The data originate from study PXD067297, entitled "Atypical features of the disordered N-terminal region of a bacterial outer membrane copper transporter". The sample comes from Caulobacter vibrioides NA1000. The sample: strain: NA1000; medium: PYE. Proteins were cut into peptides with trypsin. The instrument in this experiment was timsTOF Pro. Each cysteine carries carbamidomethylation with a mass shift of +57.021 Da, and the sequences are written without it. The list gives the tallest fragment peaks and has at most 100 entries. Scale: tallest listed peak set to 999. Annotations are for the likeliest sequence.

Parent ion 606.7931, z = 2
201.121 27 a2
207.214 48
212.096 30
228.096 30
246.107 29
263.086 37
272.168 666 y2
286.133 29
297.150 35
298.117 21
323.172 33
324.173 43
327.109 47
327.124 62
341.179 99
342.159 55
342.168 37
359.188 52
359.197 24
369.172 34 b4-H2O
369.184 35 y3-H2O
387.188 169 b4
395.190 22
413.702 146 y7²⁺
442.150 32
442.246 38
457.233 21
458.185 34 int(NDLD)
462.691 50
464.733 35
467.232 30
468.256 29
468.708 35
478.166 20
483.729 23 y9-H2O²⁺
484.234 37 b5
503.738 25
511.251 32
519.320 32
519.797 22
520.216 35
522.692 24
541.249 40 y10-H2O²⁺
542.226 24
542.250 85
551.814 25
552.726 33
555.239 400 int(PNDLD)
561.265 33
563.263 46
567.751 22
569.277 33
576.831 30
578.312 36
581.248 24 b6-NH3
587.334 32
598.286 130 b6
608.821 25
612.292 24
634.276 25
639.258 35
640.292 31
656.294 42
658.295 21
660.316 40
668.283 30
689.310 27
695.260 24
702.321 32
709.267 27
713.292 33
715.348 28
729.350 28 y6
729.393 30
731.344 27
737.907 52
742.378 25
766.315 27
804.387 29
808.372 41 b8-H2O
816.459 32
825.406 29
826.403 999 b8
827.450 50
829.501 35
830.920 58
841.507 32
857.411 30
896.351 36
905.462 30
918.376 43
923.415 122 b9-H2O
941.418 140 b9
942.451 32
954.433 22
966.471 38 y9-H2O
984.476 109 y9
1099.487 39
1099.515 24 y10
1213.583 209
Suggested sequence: LDGTPNDLDPR (confidence 98%)
PTMs: none
Precursor error: -5.4 ppm
Intensity explained: 53%
Backbone bonds with an ion: 7 of 10
Taxon: Caulobacter vibrioides
Precursor neutral mass: 1211.572 Da
Residues whose order the peaks leave open: G3-T4, D7-L8, P10-R11